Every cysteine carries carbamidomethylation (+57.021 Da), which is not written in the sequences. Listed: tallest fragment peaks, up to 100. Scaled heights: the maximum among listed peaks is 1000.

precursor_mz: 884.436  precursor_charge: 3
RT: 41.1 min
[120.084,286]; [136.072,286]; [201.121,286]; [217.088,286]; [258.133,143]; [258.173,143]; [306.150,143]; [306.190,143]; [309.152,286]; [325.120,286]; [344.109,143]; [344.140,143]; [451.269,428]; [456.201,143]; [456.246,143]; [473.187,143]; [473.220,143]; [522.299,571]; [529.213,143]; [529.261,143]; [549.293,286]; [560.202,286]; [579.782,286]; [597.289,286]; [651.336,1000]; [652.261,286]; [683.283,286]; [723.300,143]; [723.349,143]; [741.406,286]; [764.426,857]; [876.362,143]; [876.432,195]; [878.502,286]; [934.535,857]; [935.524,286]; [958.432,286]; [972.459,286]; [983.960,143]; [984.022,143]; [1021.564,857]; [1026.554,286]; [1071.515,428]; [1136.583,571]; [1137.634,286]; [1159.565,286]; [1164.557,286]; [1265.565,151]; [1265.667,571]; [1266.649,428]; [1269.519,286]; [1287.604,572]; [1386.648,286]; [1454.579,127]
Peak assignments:
451.269,y3
522.299,y4
651.336,y5
764.426,y6
934.535,y8
1021.564,y9
1136.583,y10
972.459,b8
1071.515,b9
579.782,b10²⁺
1287.604,b11
1386.648,b12
597.289,b5-H2O
473.187,int EVED
What it could be:
- (ac)-SDEKIIEDVSEVEDSGLIEAYIR (99%)
Chemical formula: C114H183N27O45; Intensity explained: 45%; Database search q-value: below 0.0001; Measured neutral mass: 2650.286 Da; Residues the ladder does not order: S1-D8, G16-L17, Y21-R23

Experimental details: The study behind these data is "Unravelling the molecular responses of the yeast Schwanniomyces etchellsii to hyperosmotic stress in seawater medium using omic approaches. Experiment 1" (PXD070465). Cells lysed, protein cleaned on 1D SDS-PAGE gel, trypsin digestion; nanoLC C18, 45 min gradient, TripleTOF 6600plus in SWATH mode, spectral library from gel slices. Recorded for this sample: organism: Schwanniomyces etchellsii; strain: CECT 11406; material: yeast cells. Digested with trypsin. MS/MS acquired on TripleTOF 6600+.